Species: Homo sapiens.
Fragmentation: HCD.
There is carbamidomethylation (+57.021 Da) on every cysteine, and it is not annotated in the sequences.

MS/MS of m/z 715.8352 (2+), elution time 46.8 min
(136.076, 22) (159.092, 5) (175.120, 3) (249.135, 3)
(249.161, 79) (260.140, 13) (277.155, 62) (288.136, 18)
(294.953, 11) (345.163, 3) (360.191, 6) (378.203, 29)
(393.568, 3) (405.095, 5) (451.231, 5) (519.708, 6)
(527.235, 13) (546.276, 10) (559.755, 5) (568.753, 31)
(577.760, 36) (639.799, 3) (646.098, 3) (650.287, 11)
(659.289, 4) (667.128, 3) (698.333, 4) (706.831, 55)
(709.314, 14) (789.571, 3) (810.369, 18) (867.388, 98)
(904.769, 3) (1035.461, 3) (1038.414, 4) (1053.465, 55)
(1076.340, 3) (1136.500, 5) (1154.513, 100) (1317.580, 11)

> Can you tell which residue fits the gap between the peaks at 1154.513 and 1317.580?
With a residue mass of 163.063, tyrosine (Y) matches the gap of 163.067.

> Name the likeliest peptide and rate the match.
{"IYTWGTEEFER": "99%"}

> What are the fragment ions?
175.120 y1
451.231 y3
709.314 y5
810.369 y6
867.388 y7
1053.465 y8
527.235 y8++
1154.513 y9
577.760 y9++
1317.580 y10
659.289 y10++
277.155 b2
378.203 b3
1035.461 y8-H2O
1136.500 y9-H2O
568.753 y9-H2O++
650.287 y10-H2O++
360.191 b3-H2O
546.276 b4-H2O
249.161 a2
706.831 p-H2O++
260.140 TW-CO internal
288.136 TW internal
136.076 Y immonium
159.092 W immonium

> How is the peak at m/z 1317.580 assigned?
m/z 1317.580 is identified as y10, representing the last 10 residues (YTWGTEEFER), charge 1+.

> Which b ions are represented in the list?
b2 and b3.

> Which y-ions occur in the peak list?
y1, y3, y5, y6, y7, y8, y9 and y10.

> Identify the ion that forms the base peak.
The peak at m/z 1154.513 comes from y9, that is, the last 9 residues (TWGTEEFER), charge 1+.